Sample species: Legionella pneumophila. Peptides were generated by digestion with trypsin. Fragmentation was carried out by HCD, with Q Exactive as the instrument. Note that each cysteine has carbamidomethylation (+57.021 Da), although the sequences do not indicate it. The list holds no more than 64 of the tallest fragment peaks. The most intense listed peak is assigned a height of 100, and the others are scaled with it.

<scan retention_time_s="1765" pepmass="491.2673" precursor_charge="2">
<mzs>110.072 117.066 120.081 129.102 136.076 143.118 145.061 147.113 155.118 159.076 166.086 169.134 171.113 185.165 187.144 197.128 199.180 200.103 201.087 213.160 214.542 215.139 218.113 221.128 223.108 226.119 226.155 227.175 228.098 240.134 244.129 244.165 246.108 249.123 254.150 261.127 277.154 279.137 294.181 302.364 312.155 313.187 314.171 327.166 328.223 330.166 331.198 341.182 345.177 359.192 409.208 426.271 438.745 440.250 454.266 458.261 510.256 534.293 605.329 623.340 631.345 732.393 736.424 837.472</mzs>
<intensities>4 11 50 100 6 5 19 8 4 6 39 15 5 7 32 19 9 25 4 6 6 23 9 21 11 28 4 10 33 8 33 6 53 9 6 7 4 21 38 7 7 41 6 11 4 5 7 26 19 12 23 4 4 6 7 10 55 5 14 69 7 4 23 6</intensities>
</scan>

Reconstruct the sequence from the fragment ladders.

The 2+ precursor ion, m/z 491.2673, has neutral mass 980.520 Da.

We read the y series from the C-terminus, starting from water plus a proton (19.018):
y1 166.086: +147.068 = F
y2 294.181: +128.095 = K
y3 409.208: +115.027 = D
y4 510.256: +101.048 = T
y5 623.340: +113.084 = L/I
y6 736.424: +113.084 = L/I
y7 837.472: +101.048 = T
From the final y ion to the full peptide (MH+): 144.06 = a mass that would fit G + S

With a proton (1.007) as the starting point, the b ladder from the N-terminus reads:
b2 145.061: +144.054 = a mass that would fit G + S
b3 246.108: +101.047 = T
b4 359.192: +113.084 = L/I

That gives [144.054 Da]TLLTDKF; these steps do not settle the rest. I and L are not distinguished.

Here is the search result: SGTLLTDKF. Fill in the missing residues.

- SG: calculated 144.053, observed 144.054
Whole peptide: calculated 980.518 Da, measured 980.520.

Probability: 0.99
Peak annotations:
a_2: 117.066
immonium F: 120.081
b_2: 145.061
int GT: 159.076
y_1: 166.086
int TL-CO: 187.144
int TL-H2O: 197.128
int LL-CO: 199.180
int TL: 215.139
a_3: 218.113
int LL: 227.175
b_3-H2O: 228.098
int DK: 244.129
b_3: 246.108
y_2-NH3: 277.154
y_2: 294.181
int LTD-H2O: 312.155
int TDK-H2O: 327.166
int TLL: 328.223
int LTD: 330.166
a_4: 331.198
b_4-H2O: 341.182
int TDK: 345.177
b_4: 359.192
y_3: 409.208
y_8-H2O++: 438.745
b_5-H2O: 454.266
int LTDK: 458.261
y_4: 510.256
y_5-H2O: 605.329
y_5: 623.340
y_6: 736.424
y_7: 837.472